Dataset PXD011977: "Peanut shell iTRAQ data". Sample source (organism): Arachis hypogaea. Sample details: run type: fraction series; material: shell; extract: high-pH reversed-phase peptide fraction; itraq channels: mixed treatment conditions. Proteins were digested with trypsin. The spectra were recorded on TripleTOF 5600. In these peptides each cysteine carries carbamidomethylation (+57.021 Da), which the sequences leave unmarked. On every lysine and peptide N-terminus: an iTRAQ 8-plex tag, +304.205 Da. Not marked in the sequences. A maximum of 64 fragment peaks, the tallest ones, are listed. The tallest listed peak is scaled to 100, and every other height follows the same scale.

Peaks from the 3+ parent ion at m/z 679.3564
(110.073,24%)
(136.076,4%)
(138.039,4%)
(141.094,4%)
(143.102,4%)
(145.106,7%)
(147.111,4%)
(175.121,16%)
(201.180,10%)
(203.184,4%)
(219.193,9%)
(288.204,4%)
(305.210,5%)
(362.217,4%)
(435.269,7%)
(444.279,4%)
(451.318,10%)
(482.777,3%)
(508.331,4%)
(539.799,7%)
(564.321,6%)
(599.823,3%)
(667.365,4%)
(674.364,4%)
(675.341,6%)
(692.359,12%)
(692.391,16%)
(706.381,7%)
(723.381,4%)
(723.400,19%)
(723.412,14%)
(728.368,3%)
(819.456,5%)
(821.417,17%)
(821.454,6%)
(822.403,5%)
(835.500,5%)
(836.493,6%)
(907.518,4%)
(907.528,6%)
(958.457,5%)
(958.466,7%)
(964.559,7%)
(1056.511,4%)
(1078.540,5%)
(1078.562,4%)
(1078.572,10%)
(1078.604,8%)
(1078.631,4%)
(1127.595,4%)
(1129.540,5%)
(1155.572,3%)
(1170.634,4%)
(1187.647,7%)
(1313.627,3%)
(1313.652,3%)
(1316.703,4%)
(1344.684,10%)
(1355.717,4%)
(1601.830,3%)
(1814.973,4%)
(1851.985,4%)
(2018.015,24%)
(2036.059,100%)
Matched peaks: 175.121 is y1; 288.204 is y2; 435.269 is y3; 564.321 is y4; 692.359 is y5; 821.417 is y6; 958.466 is y7; 1129.540 is y9; 1313.652 is y11; 723.412 is b3; 836.493 is b4; 907.528 is b5; 964.559 is b6; 482.777 is b6++; 1078.604 is b7; 539.799 is b7++; 1344.684 is b9; 674.364 is y5-H2O; 675.341 is y5-NH3; 706.381 is b3-NH3; 819.456 is b4-NH3; 599.823 is b8-NH3++; 728.368 is b10-NH3++; 1316.703 is a9; 2036.059 is parent; 110.073 is immonium H; 305.210 is whole tag
Ranking:
1. RFN(+0.98)LAGNHEQEFLR | 95%
Modified residues: deamidation on N3; Elemental formula: C83[13C]7H138N27[15N]O26; Calculated monoisotopic mass: 2035.0542 Da; Error: -3.4 ppm; Backbone bonds with an ion: 11 of 13; Residues the ladder does not order: R1-N3